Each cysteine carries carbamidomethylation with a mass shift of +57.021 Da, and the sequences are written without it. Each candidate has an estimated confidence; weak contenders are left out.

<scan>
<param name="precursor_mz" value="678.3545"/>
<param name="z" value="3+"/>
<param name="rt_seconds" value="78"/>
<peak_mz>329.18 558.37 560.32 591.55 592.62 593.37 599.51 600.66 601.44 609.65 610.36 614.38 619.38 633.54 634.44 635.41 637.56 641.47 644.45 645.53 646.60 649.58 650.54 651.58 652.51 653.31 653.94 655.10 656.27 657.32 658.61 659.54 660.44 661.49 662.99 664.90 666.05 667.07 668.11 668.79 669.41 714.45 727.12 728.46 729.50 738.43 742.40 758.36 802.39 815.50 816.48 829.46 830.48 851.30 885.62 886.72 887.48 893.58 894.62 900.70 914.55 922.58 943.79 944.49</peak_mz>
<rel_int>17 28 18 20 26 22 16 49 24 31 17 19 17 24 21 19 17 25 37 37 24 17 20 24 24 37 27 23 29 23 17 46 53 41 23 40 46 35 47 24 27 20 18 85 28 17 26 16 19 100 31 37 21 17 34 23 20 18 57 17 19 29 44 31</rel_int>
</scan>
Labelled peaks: 558.37 y5, 728.46 y7, 815.50 y8, 914.55 y9, 641.47 b5, 742.40 b6, 560.32 b9^2+, 609.65 b10^2+, 653.31 b11^2+, 738.43 b13^2+, 802.39 b14^2+, 894.62 b16^2+, 729.50 y7 13C, 816.48 y8 13C
Top hit: KYDFSTP[Oxidation]YTVSGIQALVK
P(correct): 65%

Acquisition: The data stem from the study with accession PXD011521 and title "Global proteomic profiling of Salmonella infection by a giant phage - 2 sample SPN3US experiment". enzyme=trypsin. The instrument used was LTQ Orbitrap Velos. Low-resolution MS/MS; allow 0.5 m/z on fragment masses.